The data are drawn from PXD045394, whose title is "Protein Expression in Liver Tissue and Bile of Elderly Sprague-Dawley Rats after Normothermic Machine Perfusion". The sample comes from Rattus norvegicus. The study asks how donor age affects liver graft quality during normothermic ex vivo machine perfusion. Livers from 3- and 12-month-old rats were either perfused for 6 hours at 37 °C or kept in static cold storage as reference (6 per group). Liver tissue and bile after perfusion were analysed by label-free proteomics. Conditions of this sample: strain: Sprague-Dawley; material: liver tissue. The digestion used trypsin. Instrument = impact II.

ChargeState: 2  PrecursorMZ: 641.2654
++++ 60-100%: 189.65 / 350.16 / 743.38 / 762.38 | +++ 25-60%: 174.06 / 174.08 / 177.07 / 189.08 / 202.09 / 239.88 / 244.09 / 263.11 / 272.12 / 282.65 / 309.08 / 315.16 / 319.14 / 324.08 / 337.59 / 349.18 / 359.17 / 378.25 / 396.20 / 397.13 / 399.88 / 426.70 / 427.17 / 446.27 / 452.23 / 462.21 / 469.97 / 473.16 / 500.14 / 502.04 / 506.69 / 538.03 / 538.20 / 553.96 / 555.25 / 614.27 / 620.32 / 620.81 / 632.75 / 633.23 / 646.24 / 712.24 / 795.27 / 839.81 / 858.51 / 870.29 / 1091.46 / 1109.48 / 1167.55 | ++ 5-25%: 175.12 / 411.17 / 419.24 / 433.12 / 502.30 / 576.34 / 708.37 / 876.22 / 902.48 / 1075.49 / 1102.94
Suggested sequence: (+42.01)-MDNNETSVDSK
How sure: weak
Observed mass: 1280.516 Da
Peak labels: [(349.18, "y3"), (500.14, "b4-NH3"), (632.75, "parent-NH3^2"), (1091.46, "y10-NH3")]